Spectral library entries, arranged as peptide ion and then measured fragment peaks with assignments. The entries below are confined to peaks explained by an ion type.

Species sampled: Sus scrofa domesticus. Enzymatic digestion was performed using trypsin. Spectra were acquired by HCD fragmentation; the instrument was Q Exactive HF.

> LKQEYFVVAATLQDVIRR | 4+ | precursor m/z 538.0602
[171.113,66] internal VA,
[171.150,40] internal VV-CO,
[175.119,199] y1,
[187.145,59] internal TL-CO,
[199.145,27] internal VV,
[215.139,31] internal TL,
[219.150,48] internal FV-CO,
[226.119,35] internal AAT-H2O,
[242.151,40] internal LQ,
[242.187,36] b2,
[244.129,58] internal AAT,
[247.145,35] internal FV,
[258.109,48] internal QE,
[272.191,76] y4^2+,
[283.144,44] internal YF-CO,
[311.140,29] internal YF,
[343.199,28] internal TLQ,
[393.734,43] y6^2+,
[421.172,63] internal QEY,
[427.278,37] y3-NH3,
[450.275,99] y7^2+,
[500.800,217] y8^2+,
[526.351,42] y4-NH3,
[536.318,496] y9^2+,
[543.374,101] y4,
[562.832,64] y10-H2O^2+,
[568.241,33] internal QEYF,
[571.836,1000] y10^2+,
[612.361,54] y11-H2O^2+,
[621.371,730] y11^2+,
[641.373,77] y5-NH3,
[658.403,30] y5,
[662.348,55] b5,
[670.905,174] y12^2+,
[744.443,44] y13^2+,
[769.432,126] y6-NH3,
[781.424,30] a6,
[786.459,31] y6,
[791.411,34] b6-H2O,
[792.401,33] b6-NH3,
[809.419,179] b6,
[882.516,64] y7-NH3,
[908.488,153] b7,
[983.566,43] y8-NH3,
[1054.595,28] y9-NH3
Probability correct: 0.99

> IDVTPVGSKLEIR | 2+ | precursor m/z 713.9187
[169.134,134] internal PV-CO,
[175.119,99] y1,
[187.108,43] internal DV-CO,
[197.128,62] internal PV,
[201.124,204] a2,
[215.103,56] internal DV,
[229.118,344] b2,
[254.151,32] internal PVG,
[288.204,204] y2,
[298.141,58] internal DVT-H2O,
[300.193,40] a3,
[316.151,123] internal DVT,
[328.187,234] b3,
[401.742,58] y7^2+,
[411.224,60] b4-H2O,
[417.247,29] y3,
[429.235,146] b4,
[451.278,72] y8^2+,
[469.277,29] internal PVGSK,
[490.796,26] y9-H2O^2+,
[499.804,662] y9^2+,
[530.329,50] y4,
[541.322,31] y10-H2O^2+,
[550.328,259] y10^2+,
[599.860,40] y11^2+,
[600.365,41] y11^2+ isotope,
[658.419,41] y5,
[745.454,56] y6,
[802.478,310] y7,
[901.551,101] y8,
[998.600,1000] y9,
[1099.648,147] y10,
[1198.706,29] y11
Probability correct: 0.99